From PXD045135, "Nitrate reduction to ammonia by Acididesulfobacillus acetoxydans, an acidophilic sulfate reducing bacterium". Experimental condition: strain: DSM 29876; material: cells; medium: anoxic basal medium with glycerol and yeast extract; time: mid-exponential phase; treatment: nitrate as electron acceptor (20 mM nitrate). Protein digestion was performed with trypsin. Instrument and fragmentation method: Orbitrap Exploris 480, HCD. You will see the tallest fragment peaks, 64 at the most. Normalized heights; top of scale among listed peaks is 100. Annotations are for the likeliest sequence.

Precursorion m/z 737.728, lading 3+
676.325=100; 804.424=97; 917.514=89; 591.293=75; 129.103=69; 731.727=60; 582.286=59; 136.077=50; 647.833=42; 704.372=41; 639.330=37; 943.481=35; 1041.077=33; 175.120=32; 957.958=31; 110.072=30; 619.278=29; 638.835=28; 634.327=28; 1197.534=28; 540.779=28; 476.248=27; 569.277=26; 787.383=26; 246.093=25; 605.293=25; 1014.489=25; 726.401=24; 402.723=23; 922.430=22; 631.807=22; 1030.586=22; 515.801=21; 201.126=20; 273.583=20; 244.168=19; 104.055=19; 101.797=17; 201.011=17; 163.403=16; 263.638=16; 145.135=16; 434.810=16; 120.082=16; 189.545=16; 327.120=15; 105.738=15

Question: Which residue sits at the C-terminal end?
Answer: The residue is arginine (R).

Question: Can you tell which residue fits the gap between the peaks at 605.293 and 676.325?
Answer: The distance between the peaks is 71.032, which fits the residue mass of alanine (A), 71.037.

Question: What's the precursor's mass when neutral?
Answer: (m/z − 1.00728) × 3 = 2210.162 Da.

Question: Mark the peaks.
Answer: 104.055 is M immonium | 110.072 is H immonium | 175.120 is y1 | 246.093 is b2 | 402.723 is y7 2+ | 476.248 is y4 | 515.801 is y9 2+ | 540.779 is b9 2+ | 582.286 is b10-H2O 2+ | 591.293 is b10 2+ | 605.293 is y5 | 638.835 is b11-H2O 2+ | 639.330 is b11-NH3 2+ | 647.833 is b11 2+ | 676.325 is y6 | 704.372 is b12 2+ | 731.727 is precursor-H2O 3+ | 787.383 is y7-NH3 | 804.424 is y7 | 917.514 is y8 | 943.481 is b8 | 1030.586 is y9

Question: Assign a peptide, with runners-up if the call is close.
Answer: MNLADRIEHTLLKAEATER
How sure: 99%
Other candidates: n/a

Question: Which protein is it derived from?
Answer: Deoxyribose-phosphate aldolase (deoC, A0A8S0Y0U5), residues 1 to 19.

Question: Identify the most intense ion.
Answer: The signal at m/z 676.325 corresponds to y6, namely the last 6 residues (AEATER), charge 1+.

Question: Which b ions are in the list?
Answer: b2, b8, b9, b10, b11 and b12.

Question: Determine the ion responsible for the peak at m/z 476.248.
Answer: m/z 476.248, ion y4, the last 4 residues (ATER), charge 1+.